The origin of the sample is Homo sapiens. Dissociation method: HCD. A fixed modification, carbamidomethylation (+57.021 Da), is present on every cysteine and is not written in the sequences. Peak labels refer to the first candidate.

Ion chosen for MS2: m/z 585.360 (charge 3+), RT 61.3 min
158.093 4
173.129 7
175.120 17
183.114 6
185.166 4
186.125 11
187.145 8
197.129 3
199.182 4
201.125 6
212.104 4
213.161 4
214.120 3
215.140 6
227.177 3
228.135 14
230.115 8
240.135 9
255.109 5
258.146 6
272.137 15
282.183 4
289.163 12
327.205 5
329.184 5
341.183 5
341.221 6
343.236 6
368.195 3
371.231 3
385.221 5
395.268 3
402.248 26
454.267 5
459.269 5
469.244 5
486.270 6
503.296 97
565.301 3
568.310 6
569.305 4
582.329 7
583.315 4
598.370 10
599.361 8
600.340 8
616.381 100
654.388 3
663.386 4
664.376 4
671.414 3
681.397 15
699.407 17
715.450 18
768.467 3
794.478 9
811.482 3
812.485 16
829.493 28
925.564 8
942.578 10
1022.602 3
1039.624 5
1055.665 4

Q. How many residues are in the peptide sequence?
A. The peptide has 16 residues.

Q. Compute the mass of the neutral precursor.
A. 1753.058 Da, found by subtracting 1.00728 from the m/z and multiplying the difference by 3.

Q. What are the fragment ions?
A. 616.381 is y5, 503.296 is y4, 829.493 is y7, 402.248 is y3, 715.450 is y6, 699.407 is b7, 175.120 is y1, 812.485 is b8, 681.397 is b7-H2O, 272.137 is y2-NH3, 228.135 is int(QV), 289.163 is y2, 186.125 is int(NV-CO), 598.370 is y5-H2O, 942.578 is y8, 794.478 is b8-H2O, 240.135 is b3-H2O, 230.115 is int(TQ), 600.340 is b6, 187.145 is int(LT-CO), 599.361 is y5-NH3, 582.329 is b6-H2O, 173.129 is a2, 215.140 is int(LT), 258.146 is b3, 343.236 is a4, 201.125 is b2, 486.270 is y4-NH3, 341.221 is int(QVL), 183.114 is b2-H2O, 385.221 is y3-NH3, 329.184 is int(TQV), 1039.624 is b10, 327.205 is int(LNV), 454.267 is b5-H2O, 185.166 is int(VL-CO), 213.161 is int(VL), 1055.665 is y9, 583.315 is b6-NH3, 158.093 is y1-NH3, 199.182 is int(LL-CO), 212.104 is int(TQ-H2O), 811.482 is y7-H2O, 214.120 is int(NV), 227.177 is int(LL), 371.231 is b4, 671.414 is a7, 768.467 is y14-H2O^2, 197.129 is int(LT-H2O), 1022.602 is b10-NH3

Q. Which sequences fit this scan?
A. {"LSGLTQVLLNVLTLNR": 0.99}

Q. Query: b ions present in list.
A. b2, b3, b4, b6, b7, b8 and b10.